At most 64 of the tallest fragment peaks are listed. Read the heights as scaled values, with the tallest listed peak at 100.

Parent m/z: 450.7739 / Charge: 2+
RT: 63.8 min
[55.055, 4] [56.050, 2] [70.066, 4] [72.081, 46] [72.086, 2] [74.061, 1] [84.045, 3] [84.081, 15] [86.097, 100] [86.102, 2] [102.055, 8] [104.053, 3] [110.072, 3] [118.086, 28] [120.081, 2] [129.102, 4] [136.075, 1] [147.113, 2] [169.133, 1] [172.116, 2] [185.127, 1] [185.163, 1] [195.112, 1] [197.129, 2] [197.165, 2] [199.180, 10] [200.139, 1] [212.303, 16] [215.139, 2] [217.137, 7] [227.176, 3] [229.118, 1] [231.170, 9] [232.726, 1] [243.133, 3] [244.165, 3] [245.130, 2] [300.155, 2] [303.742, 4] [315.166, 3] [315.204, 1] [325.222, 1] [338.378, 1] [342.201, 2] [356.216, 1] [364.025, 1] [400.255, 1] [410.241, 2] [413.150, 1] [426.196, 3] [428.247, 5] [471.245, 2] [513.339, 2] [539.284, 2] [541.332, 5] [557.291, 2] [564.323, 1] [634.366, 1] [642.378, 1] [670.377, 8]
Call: KADLLELV [0.99]
Mass error: +0.5 ppm
Share of listed intensity explained: 75%
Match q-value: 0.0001
Protein: Small ribosomal subunit protein bS16 (rpsP, A0A3F3HC10)
Protein positions: 145-152
Measured neutral mass: 899.533 Da
Order not shown by the fragments: K1-A2
Identified fragments: 86.097 = imm L/I, 72.081 = imm V, 118.086 = y1, 84.081 = imm K-NH3, 199.180 = LL-CO internal, 231.170 = y2, 670.377 = b6, 102.055 = imm E, 428.247 = b4, 541.332 = b5, 227.176 = LL internal, 315.166 = b3, 84.045 = imm E-H2O, 243.133 = LE internal, 471.245 = DLLE internal, 300.155 = ADL internal, 513.339 = a5, 410.241 = b4-H2O, 215.139 = LE-CO internal, 342.201 = y3-H2O, 642.378 = a6, 229.118 = DL internal, 356.216 = LLE internal, 400.255 = a4, 200.139 = b2

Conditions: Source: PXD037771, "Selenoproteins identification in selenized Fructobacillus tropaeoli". The sample was prepared from Fructobacillus tropaeoli. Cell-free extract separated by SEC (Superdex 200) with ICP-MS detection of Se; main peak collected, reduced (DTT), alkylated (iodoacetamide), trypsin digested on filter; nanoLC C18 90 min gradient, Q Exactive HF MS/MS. Sample conditions: strain: CRL 2034; material: cell-free extract; medium: MRSf; time: 24 h growth; extract: size-exclusion chromatography selenium peak fraction, trypsin digest. The protease here was trypsin. Measured on Q Exactive HF (HCD).